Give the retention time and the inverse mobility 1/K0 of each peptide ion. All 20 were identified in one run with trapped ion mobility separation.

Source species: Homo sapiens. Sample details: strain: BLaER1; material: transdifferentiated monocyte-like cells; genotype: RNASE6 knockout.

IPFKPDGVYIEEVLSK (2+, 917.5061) RT 77.3 min; 1/K0 = 1.120
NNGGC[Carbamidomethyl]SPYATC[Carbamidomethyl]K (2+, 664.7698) RT 7.8 min; 1/K0 = 0.927
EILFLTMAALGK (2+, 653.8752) RT 87.4 min; 1/K0 = 0.956
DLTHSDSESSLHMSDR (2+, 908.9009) RT 21.1 min; 1/K0 = 1.087
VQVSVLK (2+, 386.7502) RT 23.7 min; 1/K0 = 0.754
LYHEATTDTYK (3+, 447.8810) RT 10.6 min; 1/K0 = 0.779
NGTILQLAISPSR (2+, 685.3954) RT 68.4 min; 1/K0 = 0.971
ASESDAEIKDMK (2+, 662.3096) RT 11.2 min; 1/K0 = 0.963
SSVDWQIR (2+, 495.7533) RT 36.7 min; 1/K0 = 0.826
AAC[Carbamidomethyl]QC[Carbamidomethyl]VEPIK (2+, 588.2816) RT 14.8 min; 1/K0 = 0.900
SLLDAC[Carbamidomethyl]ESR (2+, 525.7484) RT 25.4 min; 1/K0 = 0.866
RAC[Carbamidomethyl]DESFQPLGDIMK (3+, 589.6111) RT 61.9 min; 1/K0 = 0.804
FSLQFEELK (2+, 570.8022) RT 69.7 min; 1/K0 = 0.900
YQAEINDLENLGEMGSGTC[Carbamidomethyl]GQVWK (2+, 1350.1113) RT 79.1 min; 1/K0 = 1.307
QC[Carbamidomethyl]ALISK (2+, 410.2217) RT 11.3 min; 1/K0 = 0.798
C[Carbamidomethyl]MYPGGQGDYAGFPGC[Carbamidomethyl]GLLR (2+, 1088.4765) RT 75.7 min; 1/K0 = 1.210
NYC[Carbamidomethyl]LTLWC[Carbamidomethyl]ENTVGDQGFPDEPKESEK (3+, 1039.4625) RT 73.9 min; 1/K0 = 1.028
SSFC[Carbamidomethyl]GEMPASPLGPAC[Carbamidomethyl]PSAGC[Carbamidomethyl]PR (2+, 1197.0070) RT 62.2 min; 1/K0 = 1.205
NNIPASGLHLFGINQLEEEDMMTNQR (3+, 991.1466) RT 81.3 min; 1/K0 = 1.013
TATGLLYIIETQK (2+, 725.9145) RT 77.5 min; 1/K0 = 1.044